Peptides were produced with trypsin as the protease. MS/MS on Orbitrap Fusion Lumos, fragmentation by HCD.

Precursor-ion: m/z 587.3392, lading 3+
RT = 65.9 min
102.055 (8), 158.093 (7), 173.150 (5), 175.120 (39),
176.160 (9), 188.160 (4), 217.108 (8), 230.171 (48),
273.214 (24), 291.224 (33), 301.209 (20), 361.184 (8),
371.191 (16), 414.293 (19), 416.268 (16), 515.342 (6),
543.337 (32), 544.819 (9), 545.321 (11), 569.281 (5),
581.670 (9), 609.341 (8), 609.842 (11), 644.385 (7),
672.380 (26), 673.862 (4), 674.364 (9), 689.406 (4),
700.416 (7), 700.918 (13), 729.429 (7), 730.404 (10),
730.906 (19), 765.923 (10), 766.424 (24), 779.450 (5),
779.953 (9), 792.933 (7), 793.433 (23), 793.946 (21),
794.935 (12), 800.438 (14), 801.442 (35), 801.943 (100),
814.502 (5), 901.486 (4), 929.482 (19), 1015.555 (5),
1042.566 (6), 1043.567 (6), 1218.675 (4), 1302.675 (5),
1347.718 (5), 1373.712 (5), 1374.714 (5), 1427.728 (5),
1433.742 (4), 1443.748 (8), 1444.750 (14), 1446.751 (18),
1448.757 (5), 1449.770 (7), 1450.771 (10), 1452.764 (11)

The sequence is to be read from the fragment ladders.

The precursor, m/z 587.3392 with charge state 3+, has neutral mass 1758.996 Da.

The b series goes from the N-terminus, and its starting value is a proton (1.007):
b1 301.209: +300.202 = A with the terminal +229.16
b2 414.293: +113.084 = L/I
b3 543.337: +129.044 = E
b4 672.380: +129.043 = E
b5 800.438: +128.058 = Q
b6 929.482: +129.044 = E
b7 1042.566: +113.084 = L/I
From the final b ion to the full peptide (MH+, water subtracted): 699.43 = a stretch of undetermined residues

Combined: (+229.16)-ALEEQEL[699.43]. These steps give only the mass of each gap. Any L could be I.

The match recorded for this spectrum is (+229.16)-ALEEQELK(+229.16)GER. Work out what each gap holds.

The gap of 699.43 is K(+229.16)GER, calculated 699.423.
The whole peptide comes to 1758.988 Da, against 1758.996 measured.

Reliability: 99%
Annotation:
- 102.055: imm. E
- 158.093: y1-NH3+
- 175.120: y1+
- 230.171: whole tag
- 273.214: a1+
- 301.209: b1+
- 361.184: y3+
- 371.191: int QEL
- 414.293: b2+
- 416.268: y5++
- 515.342: a3+
- 543.337: b3+
- 544.819: y7++
- 545.321: y7++ M+1
- 581.670: prec-NH3+++
- 609.341: y8++
- 609.842: y8++ M+1
- 644.385: a4+
- 672.380: b4+
- 673.862: y9++
- 700.416: b8++
- 730.404: y10++
- 800.438: b5+
- 814.502: y5-NH3+
- 901.486: a6+
- 929.482: b6+
- 1042.566: b7+
- 1043.567: b7+ M+1